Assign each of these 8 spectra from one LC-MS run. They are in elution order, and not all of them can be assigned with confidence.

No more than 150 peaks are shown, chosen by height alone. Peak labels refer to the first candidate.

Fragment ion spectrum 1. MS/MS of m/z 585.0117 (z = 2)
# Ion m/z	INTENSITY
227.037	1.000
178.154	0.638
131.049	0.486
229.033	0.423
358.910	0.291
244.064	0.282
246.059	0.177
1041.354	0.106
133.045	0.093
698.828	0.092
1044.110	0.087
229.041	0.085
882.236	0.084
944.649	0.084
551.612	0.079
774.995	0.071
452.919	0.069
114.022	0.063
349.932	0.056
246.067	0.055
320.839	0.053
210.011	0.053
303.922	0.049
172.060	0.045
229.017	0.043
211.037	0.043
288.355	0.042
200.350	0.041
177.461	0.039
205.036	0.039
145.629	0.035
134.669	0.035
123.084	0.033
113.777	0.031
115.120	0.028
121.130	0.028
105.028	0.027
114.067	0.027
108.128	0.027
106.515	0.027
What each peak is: -
Possible identities: no confident match

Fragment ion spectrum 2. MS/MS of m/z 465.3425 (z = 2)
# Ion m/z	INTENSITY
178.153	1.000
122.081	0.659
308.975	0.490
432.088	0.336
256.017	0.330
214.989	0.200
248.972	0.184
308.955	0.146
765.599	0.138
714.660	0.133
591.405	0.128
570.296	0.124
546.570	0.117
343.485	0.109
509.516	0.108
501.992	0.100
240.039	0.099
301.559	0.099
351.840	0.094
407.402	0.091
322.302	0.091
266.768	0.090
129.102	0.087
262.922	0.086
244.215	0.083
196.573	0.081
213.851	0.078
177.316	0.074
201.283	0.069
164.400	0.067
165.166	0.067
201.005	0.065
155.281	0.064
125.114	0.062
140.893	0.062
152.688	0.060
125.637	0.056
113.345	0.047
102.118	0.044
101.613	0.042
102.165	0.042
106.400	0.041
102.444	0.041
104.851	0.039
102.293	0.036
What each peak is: -
Possible identities: none found

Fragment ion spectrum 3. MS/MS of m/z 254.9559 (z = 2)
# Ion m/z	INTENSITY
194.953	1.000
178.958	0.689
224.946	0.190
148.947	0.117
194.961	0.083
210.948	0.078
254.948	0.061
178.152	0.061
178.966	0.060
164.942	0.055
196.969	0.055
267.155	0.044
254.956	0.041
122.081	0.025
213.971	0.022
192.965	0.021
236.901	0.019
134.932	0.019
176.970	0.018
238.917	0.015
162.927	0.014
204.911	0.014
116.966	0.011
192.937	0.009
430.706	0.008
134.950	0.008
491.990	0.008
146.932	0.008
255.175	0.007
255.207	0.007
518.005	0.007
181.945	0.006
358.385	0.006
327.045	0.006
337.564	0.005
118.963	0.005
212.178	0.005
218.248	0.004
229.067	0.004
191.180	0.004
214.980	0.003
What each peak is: -
Possible identities: no confident match

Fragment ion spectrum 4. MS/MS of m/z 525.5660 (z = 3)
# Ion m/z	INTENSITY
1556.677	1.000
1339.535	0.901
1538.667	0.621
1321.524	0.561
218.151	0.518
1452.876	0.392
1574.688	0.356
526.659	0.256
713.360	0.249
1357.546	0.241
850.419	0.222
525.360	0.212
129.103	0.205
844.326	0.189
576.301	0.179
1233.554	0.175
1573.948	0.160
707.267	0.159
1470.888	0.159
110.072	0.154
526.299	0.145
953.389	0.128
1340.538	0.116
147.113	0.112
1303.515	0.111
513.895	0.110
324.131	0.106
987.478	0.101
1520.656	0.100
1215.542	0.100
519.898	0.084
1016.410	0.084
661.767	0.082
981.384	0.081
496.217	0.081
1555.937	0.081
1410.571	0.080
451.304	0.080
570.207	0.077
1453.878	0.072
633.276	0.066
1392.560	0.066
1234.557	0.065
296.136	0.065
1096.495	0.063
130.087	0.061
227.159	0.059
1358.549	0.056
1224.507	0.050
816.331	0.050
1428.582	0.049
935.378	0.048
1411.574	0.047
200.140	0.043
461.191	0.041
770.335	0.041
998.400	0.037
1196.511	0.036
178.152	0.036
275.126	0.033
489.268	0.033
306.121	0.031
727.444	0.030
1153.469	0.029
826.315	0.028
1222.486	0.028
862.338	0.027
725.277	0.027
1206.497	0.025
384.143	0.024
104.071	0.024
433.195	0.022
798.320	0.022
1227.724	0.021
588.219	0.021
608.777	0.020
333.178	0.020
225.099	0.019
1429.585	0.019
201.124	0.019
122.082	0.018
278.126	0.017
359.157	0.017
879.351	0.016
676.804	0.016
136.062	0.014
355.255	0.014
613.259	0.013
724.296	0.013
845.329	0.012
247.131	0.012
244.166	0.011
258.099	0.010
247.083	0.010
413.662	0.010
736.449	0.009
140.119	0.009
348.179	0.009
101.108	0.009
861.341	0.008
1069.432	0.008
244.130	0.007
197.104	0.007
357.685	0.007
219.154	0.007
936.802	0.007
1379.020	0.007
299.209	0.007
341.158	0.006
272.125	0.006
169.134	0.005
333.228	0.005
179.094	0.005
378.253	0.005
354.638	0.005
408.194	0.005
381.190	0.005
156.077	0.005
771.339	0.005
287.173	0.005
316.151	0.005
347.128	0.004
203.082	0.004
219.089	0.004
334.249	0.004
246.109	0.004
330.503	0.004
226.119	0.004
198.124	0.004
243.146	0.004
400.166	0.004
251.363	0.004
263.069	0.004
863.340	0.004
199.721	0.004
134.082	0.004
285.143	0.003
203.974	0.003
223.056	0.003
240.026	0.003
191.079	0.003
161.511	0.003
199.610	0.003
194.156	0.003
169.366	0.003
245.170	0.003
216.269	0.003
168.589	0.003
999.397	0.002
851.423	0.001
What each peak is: -
Possible identities: no confident match

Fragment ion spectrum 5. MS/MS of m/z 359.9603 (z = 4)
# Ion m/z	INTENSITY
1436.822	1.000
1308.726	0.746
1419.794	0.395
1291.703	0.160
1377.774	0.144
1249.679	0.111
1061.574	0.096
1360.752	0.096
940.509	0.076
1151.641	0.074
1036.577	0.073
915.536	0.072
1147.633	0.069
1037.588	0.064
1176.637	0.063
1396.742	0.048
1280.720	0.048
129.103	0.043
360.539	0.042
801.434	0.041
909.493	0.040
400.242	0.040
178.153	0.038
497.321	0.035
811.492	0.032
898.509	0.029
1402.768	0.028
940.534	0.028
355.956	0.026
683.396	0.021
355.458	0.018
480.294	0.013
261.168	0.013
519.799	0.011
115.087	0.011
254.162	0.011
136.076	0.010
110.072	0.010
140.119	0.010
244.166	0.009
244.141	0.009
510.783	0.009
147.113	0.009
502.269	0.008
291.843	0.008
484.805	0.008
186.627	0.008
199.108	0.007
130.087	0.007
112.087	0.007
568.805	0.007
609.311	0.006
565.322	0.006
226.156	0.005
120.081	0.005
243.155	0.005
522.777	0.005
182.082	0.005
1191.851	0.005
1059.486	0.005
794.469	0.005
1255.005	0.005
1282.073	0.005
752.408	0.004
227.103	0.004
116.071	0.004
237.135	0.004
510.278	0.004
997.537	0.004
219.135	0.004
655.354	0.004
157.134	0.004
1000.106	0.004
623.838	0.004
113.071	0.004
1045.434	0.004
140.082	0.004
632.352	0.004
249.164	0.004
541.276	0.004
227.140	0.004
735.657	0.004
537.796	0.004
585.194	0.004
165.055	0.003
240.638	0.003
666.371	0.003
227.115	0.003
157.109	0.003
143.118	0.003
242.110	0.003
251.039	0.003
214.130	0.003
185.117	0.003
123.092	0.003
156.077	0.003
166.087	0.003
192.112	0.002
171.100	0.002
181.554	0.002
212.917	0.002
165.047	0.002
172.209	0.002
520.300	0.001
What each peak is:
y1 +K	147.11
y2 +P	244.17
y4 +PR	497.32
y4²⁺	249.16
y7 +TGR	811.49
y8 +E	940.53
y11 +SRP	1280.72
b2 +RS	244.14
b3 +R	400.24
b8	940.51
y1-H2O	129.10
y1-NH3	130.09
y2-H2O	226.16
y2-NH3	227.14
y4-NH3	480.29
y7-NH3	794.47
y9-NH3²⁺	510.78
y11-NH3²⁺	632.35
b2-NH3	227.12
b3-NH3²⁺	192.11
b4-NH3²⁺	240.64
b5-NH3	609.31
b9-H2O²⁺	510.28
b10-NH3	1176.64
precursor-H2O⁴⁺	355.46
precursor	1436.82
R-NH3 immonium	112.09
Possible identities: {"RSRPETGRPRPK": "highly likely"}

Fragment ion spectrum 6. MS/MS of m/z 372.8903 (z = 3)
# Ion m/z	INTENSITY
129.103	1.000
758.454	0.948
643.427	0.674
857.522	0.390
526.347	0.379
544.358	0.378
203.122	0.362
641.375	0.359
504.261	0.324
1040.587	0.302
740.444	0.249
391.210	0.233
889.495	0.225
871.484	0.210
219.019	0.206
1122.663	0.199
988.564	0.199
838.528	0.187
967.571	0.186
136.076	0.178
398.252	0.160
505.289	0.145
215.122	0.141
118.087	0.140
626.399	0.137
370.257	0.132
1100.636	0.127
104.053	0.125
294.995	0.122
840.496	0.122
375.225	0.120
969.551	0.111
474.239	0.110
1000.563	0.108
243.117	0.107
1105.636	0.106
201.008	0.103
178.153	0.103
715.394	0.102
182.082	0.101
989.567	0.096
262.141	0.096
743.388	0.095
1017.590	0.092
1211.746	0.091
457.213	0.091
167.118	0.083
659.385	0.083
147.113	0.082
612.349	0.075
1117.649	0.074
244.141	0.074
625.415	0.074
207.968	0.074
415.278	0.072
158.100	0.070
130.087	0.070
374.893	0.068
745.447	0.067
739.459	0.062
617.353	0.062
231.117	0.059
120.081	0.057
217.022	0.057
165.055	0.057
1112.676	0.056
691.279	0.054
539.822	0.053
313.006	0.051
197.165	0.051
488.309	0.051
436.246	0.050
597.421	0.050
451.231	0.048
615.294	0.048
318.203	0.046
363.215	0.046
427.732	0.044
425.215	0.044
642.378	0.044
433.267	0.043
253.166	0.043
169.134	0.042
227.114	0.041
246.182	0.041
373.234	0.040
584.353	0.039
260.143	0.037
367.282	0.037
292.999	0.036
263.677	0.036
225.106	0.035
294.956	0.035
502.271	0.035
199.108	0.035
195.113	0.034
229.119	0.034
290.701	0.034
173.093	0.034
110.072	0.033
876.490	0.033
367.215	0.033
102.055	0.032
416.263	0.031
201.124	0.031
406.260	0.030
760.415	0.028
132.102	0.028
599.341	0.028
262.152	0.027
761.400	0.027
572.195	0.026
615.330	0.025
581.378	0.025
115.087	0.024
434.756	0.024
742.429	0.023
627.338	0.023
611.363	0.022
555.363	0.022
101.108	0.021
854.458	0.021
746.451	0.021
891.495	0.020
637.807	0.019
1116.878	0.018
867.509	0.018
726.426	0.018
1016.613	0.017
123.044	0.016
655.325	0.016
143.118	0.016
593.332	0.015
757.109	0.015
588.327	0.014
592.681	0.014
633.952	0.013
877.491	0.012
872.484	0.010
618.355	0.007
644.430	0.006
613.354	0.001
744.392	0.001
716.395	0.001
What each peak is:
y1 +V	118.09
y2 +K	246.18
y6	643.43
y7 +D	758.45
y8 +V	857.52
y9 +M	988.56
b2 +KM	260.14
b4 +VD	474.24
b8	871.48
b8²⁺	436.25
y6-NH3	626.40
y7-H2O	740.44
y8-NH3	840.50
b2-NH3	243.12
b4-NH3	457.21
b6-H2O²⁺	363.22
b8-NH3	854.46
b8-NH3²⁺	427.73
a1	101.11
precursor-NH3³⁺	367.22
int LRGA	398.25
M immonium	104.05
y6 iso1	644.43
b8 iso1	872.48
Possible identities: {"KMVDLRGAKV": "almost certain"}
From protein: Dachshund homolog 1 (DACH1, Q9UI36)
Probably mixed in: KLMKEILDK/3 at m/z 373.23, with y1 147.11, y2 262.14, y3 375.23, y4 488.31, y5 617.35, y6 745.45, y7 876.49, y8 989.57

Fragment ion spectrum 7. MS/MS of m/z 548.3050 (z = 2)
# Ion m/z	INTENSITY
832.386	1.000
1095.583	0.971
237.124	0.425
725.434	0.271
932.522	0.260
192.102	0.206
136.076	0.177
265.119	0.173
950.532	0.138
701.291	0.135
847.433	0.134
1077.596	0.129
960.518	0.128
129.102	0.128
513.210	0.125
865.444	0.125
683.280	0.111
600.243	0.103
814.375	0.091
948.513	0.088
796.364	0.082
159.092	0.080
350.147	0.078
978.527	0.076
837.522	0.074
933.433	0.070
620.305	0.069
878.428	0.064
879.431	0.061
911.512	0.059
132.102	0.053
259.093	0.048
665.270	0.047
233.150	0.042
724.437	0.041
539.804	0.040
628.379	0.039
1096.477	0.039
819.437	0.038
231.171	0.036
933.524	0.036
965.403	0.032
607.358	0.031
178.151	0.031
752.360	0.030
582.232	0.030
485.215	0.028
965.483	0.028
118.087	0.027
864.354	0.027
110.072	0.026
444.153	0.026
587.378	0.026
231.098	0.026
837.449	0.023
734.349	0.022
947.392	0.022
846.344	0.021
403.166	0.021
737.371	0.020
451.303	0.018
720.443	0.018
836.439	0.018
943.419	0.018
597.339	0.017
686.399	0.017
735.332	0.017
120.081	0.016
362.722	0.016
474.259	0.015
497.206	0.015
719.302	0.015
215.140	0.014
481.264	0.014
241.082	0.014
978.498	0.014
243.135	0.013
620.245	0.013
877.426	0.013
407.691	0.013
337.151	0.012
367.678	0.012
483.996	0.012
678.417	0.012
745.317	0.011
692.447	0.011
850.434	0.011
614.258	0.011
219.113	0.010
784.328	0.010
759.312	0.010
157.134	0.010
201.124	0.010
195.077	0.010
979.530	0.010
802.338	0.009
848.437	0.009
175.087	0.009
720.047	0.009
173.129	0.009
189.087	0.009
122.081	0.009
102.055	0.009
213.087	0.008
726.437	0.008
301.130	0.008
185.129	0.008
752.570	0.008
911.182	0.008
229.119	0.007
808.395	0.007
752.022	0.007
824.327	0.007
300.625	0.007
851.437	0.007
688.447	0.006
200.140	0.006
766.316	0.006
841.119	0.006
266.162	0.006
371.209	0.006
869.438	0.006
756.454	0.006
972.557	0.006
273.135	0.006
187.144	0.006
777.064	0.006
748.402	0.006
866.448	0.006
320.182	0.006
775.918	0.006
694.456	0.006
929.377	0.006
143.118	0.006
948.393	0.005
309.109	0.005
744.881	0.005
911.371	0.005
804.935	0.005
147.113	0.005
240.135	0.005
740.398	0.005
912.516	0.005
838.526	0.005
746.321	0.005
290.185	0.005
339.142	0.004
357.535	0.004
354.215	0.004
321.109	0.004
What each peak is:
y1 +V	118.09
y2 +L	231.17
y5 +KDL	587.38
y6 +H	724.44
y6²⁺	362.72
y7 +I	837.52
b2 +EE	259.09
b6	752.36
b7 +L	865.44
b8 +L	978.53
b2-H2O	241.08
b5-NH3	620.31
b6-H2O	734.35
b6-NH3	735.33
b6-H2O²⁺	367.68
b7-H2O	847.43
b8-H2O	960.52
a1	102.06
a2	231.10
a7	837.45
a8	950.53
H immonium	110.07
y7 iso1	838.53
b7-H2O iso1	848.44
b7 iso1	866.45
b8 iso1	979.53
Possible identities: {"EEIHKDLLV": "highly likely"}
From protein: Transmembrane emp24 domain-containing protein 10 (TMED10, P49755)

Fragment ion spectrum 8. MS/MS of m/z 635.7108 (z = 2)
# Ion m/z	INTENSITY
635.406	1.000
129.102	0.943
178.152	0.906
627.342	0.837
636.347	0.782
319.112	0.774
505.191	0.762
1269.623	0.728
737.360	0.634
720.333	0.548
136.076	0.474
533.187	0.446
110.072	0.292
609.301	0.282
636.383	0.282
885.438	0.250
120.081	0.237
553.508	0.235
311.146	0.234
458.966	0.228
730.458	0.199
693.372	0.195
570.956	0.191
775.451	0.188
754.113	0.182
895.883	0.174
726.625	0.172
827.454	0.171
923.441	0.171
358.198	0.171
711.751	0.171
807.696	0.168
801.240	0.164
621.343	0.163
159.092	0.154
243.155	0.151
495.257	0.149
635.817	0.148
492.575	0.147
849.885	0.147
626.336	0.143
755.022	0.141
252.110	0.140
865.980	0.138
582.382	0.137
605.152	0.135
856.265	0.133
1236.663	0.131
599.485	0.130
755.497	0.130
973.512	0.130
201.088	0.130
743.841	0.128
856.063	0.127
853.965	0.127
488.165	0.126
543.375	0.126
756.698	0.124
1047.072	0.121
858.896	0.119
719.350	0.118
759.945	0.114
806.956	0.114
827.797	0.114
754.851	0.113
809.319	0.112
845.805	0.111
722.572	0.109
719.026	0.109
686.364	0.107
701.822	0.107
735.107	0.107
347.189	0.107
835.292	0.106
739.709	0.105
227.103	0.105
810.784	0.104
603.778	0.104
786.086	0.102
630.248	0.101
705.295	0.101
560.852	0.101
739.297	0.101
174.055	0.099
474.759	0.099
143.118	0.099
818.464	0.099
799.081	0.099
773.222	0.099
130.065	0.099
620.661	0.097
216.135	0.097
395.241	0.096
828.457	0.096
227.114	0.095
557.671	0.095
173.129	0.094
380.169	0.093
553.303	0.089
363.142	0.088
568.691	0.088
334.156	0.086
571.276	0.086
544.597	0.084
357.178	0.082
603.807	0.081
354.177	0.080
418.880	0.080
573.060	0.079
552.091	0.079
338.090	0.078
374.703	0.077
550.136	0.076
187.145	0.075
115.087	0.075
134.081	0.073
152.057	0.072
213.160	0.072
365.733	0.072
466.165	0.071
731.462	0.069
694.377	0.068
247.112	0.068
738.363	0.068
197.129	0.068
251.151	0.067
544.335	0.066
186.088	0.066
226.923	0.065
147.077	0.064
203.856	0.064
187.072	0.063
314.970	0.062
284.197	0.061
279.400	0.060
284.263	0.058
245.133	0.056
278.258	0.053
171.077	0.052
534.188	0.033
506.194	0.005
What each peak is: -
Possible identities: no reliable match

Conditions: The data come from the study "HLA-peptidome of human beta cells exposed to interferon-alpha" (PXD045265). Species: Homo sapiens. Measurement was carried out with no protease digestion. Instrument = Q Exactive HF.